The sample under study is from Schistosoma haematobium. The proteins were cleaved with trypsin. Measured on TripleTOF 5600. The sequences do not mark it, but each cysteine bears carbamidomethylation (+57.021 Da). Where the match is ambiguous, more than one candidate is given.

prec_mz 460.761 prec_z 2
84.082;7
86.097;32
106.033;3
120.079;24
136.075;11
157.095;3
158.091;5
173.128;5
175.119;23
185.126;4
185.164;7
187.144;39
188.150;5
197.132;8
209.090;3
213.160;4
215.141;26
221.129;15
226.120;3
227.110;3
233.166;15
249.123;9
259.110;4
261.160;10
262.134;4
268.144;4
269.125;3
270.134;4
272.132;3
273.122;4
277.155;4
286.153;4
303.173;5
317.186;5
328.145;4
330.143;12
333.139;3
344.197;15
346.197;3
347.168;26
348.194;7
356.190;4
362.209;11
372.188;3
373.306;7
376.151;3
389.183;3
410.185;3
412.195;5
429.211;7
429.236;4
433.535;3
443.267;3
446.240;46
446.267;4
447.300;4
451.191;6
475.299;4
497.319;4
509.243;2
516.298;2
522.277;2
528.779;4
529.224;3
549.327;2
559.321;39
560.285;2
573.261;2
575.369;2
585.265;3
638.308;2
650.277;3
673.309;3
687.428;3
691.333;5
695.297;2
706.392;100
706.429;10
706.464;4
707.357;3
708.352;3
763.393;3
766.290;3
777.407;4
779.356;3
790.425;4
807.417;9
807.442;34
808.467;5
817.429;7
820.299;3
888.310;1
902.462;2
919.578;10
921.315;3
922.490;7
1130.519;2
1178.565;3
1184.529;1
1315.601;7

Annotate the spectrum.
175.119 (y1 +R), 347.168 (y3 +GD), 446.240 (y4 +V), 559.321 (y5 +L), 706.392 (y6 +F), 807.442 (y7 +T), 215.141 (b2 +IT), 362.209 (b3 +F), 475.299 (b4 +L), 158.091 (y1-NH3), 272.132 (y2-H2O), 273.122 (y2-NH3), 330.143 (y3-NH3), 429.211 (y4-NH3), 790.425 (y7-NH3), 197.132 (b2-H2O), 344.197 (b3-H2O), 187.144 (a2), 447.300 (a4), 185.164 (internal-LV-CO), 213.160 (internal-LV), 221.129 (internal-TF-CO), 233.166 (internal-FL-CO), 249.123 (internal-TF), 261.160 (internal-FL), 86.097 (immonium L/I), 120.079 (immonium F), 188.150 (a2 iso1)

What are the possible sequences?
ITFLVGDR
Assignment confidence: near certain, 99%
Lower-ranked matches: n/a

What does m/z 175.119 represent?
The peak at m/z 175.119 is assigned to y1, which represents the last residue (R), charge 1+.

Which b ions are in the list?
b2, b3 and b4.

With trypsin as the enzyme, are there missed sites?
Zero.